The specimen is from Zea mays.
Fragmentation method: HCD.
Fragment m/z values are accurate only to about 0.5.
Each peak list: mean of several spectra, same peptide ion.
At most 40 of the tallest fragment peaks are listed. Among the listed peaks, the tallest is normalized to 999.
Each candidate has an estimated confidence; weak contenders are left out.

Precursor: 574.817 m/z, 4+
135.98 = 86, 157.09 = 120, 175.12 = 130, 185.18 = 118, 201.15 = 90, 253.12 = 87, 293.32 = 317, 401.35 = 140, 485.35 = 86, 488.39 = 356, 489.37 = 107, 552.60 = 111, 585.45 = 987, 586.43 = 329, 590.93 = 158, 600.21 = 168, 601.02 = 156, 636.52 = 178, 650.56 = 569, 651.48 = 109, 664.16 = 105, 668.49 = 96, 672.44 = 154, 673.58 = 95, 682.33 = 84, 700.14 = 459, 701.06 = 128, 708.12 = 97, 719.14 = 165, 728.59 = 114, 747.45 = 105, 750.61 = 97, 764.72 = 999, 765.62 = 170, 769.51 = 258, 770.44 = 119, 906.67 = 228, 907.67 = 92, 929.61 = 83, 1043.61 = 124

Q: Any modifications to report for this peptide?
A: The answer is no.

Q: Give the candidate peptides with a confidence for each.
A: LSFHDFISRPVVEPSPSLLR (0.99)

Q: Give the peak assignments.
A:
175.12 → y1+
201.15 → b2+
293.32 → y5++
401.35 → y3+
485.35 → b4+
488.39 → y4+
489.37 → y4+ M+1
552.60 → b9++
585.45 → y5+
586.43 → y5+ M+1
650.56 → b11++
672.44 → y6+
700.14 → b12++
708.12 → b19+++
719.14 → y13++
728.59 → y19+++
747.45 → b6+
764.72 → b13++
769.51 → y7+
770.44 → y7+ M+1
906.67 → y16++